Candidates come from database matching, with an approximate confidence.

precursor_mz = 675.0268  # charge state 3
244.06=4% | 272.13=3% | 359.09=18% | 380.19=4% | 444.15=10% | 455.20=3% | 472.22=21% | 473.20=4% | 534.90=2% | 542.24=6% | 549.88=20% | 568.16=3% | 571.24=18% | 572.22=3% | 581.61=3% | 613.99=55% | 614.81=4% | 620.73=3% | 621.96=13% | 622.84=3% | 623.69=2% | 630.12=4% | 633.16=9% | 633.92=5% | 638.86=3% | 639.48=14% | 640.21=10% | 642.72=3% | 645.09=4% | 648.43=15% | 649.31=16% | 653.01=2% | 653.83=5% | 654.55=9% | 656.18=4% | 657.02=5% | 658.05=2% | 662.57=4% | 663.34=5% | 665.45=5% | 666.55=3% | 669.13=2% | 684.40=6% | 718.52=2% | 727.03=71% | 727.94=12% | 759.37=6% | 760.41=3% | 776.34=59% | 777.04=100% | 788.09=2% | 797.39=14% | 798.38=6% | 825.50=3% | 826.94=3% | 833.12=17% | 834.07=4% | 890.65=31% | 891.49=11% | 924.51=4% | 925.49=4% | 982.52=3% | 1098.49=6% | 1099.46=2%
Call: DQDIVILKPQNPNFEPR 99%
Calculated mass: 2022.0534 Da | Precursor error: +2.5 ppm | Matched intensity: 56% | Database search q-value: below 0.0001
Fragment annotation:
244.06	b2
272.13	y2
359.09	b3
380.19	y6 2+
444.15	a4
455.20	b4-NH3
472.22	b4
473.20	b4 iso1
549.88	y9 2+
571.24	b5
572.22	b5 iso1
613.99	y10 2+
633.16	b11 2+
684.40	b6
727.03	y12 2+
759.37	y6
760.41	y6 iso1
776.34	y13 2+
797.39	b7
798.38	b7 iso1
833.12	y14 2+
890.65	y15 2+
1098.49	y9
1099.46	y9 iso1

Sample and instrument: The analysed material came from Eubacterium limosum. Cells lysed (RIPA, urea/thiourea), TCA precipitated, reduced, alkylated, trypsin digested; online 2D LC (high-pH C18 in 8 fractions, then low-pH C18) on Orbitrap Fusion, data-dependent MS/MS. Conditions of this sample: strain: ATCC 8486; genome: CP019962.1; material: cells; treatment: gamma-butyrobetaine as growth substrate; dose: 50 mM; medium: defined anaerobic low salt medium. Protein digestion was performed with trypsin. Spectra from Orbitrap Fusion. Fragments were measured at unit resolution, so match them within 0.5 m/z.